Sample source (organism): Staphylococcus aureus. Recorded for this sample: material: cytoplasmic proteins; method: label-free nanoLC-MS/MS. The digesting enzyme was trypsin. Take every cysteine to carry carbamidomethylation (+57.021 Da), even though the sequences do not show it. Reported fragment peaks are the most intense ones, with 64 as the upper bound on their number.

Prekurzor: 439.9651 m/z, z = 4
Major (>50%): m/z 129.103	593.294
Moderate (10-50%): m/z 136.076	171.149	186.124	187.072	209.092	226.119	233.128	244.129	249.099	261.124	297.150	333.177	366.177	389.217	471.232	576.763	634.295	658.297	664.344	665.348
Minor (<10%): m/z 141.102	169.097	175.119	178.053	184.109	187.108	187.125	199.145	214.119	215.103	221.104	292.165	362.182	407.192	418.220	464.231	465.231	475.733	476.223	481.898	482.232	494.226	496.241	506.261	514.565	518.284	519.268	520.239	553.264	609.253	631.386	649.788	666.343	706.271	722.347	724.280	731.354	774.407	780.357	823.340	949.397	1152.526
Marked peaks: y3 +KEG = 333.177, y4 +Y = 496.241, y5 +P = 593.294, y5++ = 297.150, y7++ +NK = 418.220, y8++ +D = 475.733, y10 +SD = 1152.526, y10++ = 576.763, y11++ +Y = 658.297, y12++ +K = 722.347, y12+++ = 481.898, y13+++ +D = 520.239, y14+++ +V = 553.264, b2 +VV = 199.145, y2-H2O = 187.072, y11-NH3++ = 649.788, a2 = 171.149, KPY internal = 389.217, DKY internal = 407.192, DKYS internal = 494.226, VDKY internal = 506.261, immonium Y = 136.076, y12+++ iso1 = 482.232
Peptide candidates:
1. VVDKYSDDNKPYKEG 0.99
Error: -0.1 ppm
Cleavages seen: 10 of 14
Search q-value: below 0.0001
Source protein: Uncharacterized leukocidin-like protein 2 (SAV2005, Q931I5)
Protein positions: 337-351
Organism: Staphylococcus aureus
Precursor neutral mass: 1755.831 Da